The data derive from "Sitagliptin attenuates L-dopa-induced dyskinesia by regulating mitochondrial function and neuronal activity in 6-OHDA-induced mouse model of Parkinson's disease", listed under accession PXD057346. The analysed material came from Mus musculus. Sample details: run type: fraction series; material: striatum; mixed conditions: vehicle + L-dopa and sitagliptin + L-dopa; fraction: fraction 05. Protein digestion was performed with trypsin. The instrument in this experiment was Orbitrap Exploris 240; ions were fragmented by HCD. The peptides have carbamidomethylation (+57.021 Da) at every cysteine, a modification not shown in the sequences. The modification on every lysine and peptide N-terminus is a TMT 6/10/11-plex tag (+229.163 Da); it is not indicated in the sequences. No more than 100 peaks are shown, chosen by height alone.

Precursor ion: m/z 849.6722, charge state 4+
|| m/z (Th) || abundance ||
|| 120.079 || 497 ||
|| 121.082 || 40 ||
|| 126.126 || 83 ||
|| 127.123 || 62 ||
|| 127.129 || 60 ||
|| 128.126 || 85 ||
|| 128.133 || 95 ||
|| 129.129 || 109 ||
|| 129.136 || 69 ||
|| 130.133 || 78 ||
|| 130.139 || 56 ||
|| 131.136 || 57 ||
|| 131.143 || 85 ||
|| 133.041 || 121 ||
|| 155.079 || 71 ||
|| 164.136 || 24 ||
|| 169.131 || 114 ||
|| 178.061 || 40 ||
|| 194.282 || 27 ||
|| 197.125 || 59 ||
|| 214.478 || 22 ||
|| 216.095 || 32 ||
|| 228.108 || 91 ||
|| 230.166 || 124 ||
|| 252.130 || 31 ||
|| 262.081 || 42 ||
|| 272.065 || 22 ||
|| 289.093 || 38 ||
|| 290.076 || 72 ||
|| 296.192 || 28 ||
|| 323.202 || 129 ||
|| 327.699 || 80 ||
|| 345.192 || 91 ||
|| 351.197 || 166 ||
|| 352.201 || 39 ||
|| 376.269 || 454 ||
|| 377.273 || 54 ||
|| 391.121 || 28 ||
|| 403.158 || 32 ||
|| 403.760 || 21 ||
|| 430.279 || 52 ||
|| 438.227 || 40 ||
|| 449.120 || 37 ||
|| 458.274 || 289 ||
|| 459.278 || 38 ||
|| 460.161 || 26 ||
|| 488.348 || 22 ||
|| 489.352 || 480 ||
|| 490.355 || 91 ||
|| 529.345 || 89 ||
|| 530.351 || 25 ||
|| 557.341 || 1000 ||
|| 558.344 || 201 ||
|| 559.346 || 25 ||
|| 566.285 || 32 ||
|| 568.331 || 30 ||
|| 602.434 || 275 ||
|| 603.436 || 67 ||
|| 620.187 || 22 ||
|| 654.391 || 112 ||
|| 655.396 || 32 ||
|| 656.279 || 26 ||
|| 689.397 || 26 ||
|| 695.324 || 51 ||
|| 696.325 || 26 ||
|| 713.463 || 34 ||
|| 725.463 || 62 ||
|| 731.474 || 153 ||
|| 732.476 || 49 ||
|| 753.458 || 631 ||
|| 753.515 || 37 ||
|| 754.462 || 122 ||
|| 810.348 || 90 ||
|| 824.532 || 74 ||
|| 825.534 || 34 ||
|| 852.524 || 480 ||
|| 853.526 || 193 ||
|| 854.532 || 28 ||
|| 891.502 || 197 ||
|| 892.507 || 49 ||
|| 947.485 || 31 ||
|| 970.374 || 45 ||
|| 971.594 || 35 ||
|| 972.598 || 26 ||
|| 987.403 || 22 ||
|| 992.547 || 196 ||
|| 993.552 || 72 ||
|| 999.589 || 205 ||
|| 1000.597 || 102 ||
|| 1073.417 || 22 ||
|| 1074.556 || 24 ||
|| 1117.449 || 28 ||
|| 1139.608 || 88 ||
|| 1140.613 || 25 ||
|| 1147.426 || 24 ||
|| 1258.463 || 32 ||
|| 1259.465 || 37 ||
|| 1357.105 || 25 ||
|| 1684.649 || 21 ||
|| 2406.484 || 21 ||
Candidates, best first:
* DLVPVVFPGPVSQEDCCQFTCELLK, probability 99%
Modifications: only the fixed ones; Chemical formula: C145[13C]8H241N33[15N]2O45S3; Calculated monoisotopic mass: 3394.7017 Da; Explained intensity: 89%; Backbone bonds with an ion: 14 of 24; From protein: MAD2L1-binding protein (Mad2l1bp, Q9DCX1); Position in protein: 57-81; Precursor neutral mass: 3394.660 Da
Labelled peaks: 120.079 immonium F, 121.082 immonium F isotope, 126.126 reporter, 127.123 reporter, 127.129 reporter, 128.126 reporter, 128.133 reporter, 129.129 reporter, 129.136 reporter, 130.133 reporter, 130.139 reporter, 131.136 reporter, 131.143 reporter, 133.041 immonium C(cam), 155.079 int(PG), 169.131 int(VP-CO), 197.125 int(VP), 216.095 int(SQ), 230.166 cleaved tag, 252.130 int(PGP), 262.081 int(TC), 272.065 int(CE-H2O), 289.093 int(CQ), 290.076 int(CE), 296.192 int(VPV), 345.192 b1, 351.197 int(PGPV), 352.201 int(PGPV) isotope, 376.269 y1, 377.273 y1 isotope, 391.121 int(TCE), 403.158 int(CEL), 430.279 a2, 438.227 int(PGPVS), 449.120 int(CCQ), 458.274 b2, 459.278 b2 isotope, 460.161 int(SQED), 489.352 y2, 490.355 y2 isotope, 529.345 a3, 530.351 a3 isotope, 557.341 b3, 558.344 b3 isotope, 559.346 b3 2nd isotope, 566.285 int(PGPVSQ), 602.434 y3, 603.436 y3 isotope, 654.391 b4, 655.396 b4 isotope, 656.279 int(PVSQED), 713.463 y4-H2O, 725.463 a5, 731.474 y4, 732.476 y4 isotope, 753.458 b5, 754.462 b5 isotope, 824.532 a6, 825.534 a6 isotope, 852.524 b6, 853.526 b6 isotope, 854.532 b6 2nd isotope, 891.502 y5, 892.507 y5 isotope, 971.594 a7, 972.598 a7 isotope, 992.547 y6, 993.552 y6 isotope, 999.589 b7, 1000.597 b7 isotope, 1139.608 y7, 1140.613 y7 isotope